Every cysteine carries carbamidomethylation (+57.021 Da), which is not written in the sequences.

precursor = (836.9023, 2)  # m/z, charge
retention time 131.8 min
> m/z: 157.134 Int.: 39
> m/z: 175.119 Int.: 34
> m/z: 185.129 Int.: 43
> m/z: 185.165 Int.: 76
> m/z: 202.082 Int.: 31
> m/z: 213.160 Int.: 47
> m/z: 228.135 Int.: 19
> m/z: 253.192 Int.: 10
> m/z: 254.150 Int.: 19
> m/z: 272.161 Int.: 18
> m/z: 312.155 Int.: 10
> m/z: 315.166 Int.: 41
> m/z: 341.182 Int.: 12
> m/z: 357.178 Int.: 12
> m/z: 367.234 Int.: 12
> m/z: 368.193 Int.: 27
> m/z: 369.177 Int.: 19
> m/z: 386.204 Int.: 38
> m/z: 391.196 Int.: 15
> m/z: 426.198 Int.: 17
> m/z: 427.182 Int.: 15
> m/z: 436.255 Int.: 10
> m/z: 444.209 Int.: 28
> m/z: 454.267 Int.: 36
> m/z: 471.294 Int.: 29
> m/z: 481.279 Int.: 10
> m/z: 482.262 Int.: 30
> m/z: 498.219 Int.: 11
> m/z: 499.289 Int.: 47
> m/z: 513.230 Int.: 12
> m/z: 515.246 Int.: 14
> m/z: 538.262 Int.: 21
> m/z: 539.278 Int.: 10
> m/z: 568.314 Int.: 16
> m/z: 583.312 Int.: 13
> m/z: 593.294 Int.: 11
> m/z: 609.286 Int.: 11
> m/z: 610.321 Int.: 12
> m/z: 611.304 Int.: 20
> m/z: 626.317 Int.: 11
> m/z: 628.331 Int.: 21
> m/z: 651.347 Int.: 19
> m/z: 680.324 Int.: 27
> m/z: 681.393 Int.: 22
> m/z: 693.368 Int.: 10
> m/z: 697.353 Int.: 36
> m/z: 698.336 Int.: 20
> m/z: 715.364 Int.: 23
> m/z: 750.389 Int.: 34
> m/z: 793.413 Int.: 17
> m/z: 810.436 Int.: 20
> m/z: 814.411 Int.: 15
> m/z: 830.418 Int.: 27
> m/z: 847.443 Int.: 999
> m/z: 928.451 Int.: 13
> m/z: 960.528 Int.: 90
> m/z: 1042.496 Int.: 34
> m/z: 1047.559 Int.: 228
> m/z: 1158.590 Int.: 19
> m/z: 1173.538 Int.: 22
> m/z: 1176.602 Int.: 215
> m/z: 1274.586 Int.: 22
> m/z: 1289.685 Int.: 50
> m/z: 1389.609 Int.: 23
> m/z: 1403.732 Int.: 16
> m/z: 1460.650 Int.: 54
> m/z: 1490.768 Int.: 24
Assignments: 175.119 is y1, 391.196 is y3, 538.262 is y4, 651.347 is y5, 814.411 is y6, 928.451 is y7, 1042.496 is y8, 1173.538 is y9, 1274.586 is y10, 1389.609 is y11, 1460.650 is y12, 213.160 is b2, 482.262 is b5-H2O, 185.165 is a2
Interpretation: IVADTMNNYLFSER - strong, 90%
PTMs: none
Molecular formula: C73H113N19O24S
Theoretical neutral mass: 1671.7927 Da
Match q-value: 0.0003
Taxon: Gallus gallus

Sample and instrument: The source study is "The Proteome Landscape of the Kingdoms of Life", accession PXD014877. Sample conditions: organism: Gallus gallus; fraction: high-pH fraction 7. Proteins were proteolysed with trypsin. Acquisition details: instrument Q Exactive, fragmentation HCD.